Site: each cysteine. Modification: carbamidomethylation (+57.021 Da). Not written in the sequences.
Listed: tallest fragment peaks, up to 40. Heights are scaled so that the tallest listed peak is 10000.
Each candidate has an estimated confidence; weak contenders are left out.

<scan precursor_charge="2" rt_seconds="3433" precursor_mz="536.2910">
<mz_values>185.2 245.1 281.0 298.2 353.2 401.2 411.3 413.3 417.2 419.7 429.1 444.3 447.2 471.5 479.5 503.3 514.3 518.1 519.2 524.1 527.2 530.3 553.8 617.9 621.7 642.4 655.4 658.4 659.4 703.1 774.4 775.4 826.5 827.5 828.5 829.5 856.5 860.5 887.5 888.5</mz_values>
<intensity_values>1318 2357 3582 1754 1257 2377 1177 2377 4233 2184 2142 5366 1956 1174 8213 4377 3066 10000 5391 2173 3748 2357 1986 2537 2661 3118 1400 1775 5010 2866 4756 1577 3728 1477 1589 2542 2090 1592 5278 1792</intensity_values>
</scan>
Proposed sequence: LALDEINQR
Certainty: secure
Lower-ranked matches: nothing close
Calculated mass: 1070.5720 Da | Error: -4.3 ppm | Matched intensity: 34% | Backbone bonds with an ion: 5 of 8 | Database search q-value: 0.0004 | Organism: Myxococcus xanthus
Labelled peaks: 444.3 = y7++; 887.5 = y7+; 659.4 = y5+; 774.4 = y6+; 417.2 = y3+; 527.2 = precursor-H2O++; 413.3 = b4+; 530.3 = y4+; 888.5 = y7+ M+1; 298.2 = b3+; 775.4 = y6+ M+1; 655.4 = b6+; 185.2 = b2+

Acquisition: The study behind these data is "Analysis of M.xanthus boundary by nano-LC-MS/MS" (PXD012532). The sample derives from Myxococcus xanthus DK 1622. Sample details: strain: DK1622; material: colony cells from interaction zone; medium: CTT agar (1.5%); pairing: wild type with wild type (non-boundary); genotype: wild type. The protease here was trypsin. Acquisition details: instrument LTQ Orbitrap Velos, fragmentation CID. Fragment m/z values are accurate only to about 0.5.